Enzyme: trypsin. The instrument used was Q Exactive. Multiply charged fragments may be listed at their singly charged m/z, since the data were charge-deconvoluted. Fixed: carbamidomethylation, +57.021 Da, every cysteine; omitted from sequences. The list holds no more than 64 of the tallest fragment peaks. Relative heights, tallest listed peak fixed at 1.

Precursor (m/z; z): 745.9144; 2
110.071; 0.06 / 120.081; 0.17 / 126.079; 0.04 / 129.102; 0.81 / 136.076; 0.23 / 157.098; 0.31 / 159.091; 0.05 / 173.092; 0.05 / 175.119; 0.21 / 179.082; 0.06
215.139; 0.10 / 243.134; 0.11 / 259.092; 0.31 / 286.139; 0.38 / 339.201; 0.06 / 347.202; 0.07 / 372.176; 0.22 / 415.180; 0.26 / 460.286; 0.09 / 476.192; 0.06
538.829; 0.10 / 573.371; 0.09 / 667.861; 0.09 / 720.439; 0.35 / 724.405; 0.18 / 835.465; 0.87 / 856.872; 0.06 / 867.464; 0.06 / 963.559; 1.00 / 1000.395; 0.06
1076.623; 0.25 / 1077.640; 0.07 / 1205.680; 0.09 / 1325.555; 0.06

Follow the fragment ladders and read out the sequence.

Precursor neutral mass is 1489.814 Da (m/z 745.9144, charge state 2+).

Start at 19.018 (water plus a proton) and follow the y series from the C-terminus:
y1 175.119: +156.101 = R
y3 347.202: +172.083 = a gap, perhaps A + T
y4 460.286: +113.084 = L/I
y5 573.371: +113.085 = L/I
y6 720.439: +147.068 = F
y7 835.465: +115.026 = D
y8 963.559: +128.094 = K
y10 1205.680: +242.121 = a gap, perhaps E + L/I, or K + N, or N + Q
What remains between the final y ion and the whole peptide (MH+)? 285.14 = a gap, perhaps E + R, or V + W

b ions in order from the N-terminus, measured from a proton (1.007):
b? 157.098: +156.091 = a gap, perhaps R, or G + V
b? 286.139: +129.041 = E
b? 415.180: +129.041 = E

b 415.180 plus y 963.559 differs from the neutral mass plus two protons by 113.09 = L/I

So far the sequence reads [156.091]EELKDFLL[172.083]R, with masses in place of the unread parts. Each L may be isoleucine.

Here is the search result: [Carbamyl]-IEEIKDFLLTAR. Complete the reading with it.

[Carbamyl]-I weighs 156.090, for the gap of 156.091.
TA weighs 172.085, for the gap of 172.083.
Its calculated mass is 1489.814 Da, and the precursor gives 1489.814.

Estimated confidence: 90%
Identified fragments: 120.08: imm F | 129.10: a1 | 157.10: b1 | 173.09: internal TA | 175.12: y1 | 215.14: internal LT | 243.13: internal EI | 259.09: internal EE | 286.14: b2 | 347.20: y3 | 372.18: internal EEI | 415.18: b3 | 460.29: y4 | 538.83: y9++ | 573.37: y5 | 667.86: y11++ | 720.44: y6 | 835.47: y7 | 963.56: y8 | 1205.68: y10